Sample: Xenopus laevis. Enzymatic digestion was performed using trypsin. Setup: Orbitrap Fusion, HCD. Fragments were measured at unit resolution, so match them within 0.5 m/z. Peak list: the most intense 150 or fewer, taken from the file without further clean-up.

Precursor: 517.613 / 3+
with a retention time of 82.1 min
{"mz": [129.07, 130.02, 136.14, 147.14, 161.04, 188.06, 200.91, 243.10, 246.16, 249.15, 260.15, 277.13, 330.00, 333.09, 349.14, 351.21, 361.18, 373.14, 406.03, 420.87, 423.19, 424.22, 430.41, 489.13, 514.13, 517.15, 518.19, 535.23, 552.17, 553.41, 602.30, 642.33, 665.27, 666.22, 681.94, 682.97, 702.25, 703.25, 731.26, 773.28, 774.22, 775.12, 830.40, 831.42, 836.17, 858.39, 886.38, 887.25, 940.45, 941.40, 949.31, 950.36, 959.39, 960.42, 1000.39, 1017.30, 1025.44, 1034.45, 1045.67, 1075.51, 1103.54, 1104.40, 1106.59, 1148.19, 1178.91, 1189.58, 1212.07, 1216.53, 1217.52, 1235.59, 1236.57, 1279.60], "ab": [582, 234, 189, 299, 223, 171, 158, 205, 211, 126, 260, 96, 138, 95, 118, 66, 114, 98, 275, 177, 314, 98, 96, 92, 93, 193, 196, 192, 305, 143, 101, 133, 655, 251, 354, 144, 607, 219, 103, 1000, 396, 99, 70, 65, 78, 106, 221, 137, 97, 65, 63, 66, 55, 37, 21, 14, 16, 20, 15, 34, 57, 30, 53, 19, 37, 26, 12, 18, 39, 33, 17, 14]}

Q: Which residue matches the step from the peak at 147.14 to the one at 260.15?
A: The separation is 113.01, consistent with leucine or isoleucine (L/I) at residue mass 113.08.

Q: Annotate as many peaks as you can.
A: 147.14 = y_1 | 260.15 = y_2 | 423.19 = y_3 | 552.17 = y_4 | 665.27 = y_5 | 333.09 = y_5^2 | 681.94 = y_11^2 | 702.25 = b_6 | 773.28 = b_7 | 886.38 = b_8 | 129.07 = y_1-H2O | 243.10 = y_2-NH3 | 535.23 = y_4-NH3 | 1075.51 = y_9-H2O | 161.04 = a_2 | 136.14 = Y immonium | 424.22 = y_3 13C | 666.22 = y_5 13C | 703.25 = b_6 13C | 774.22 = b_7 13C | 887.25 = b_8 13C

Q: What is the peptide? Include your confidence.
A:
1) GMLREDAILEYLK - very high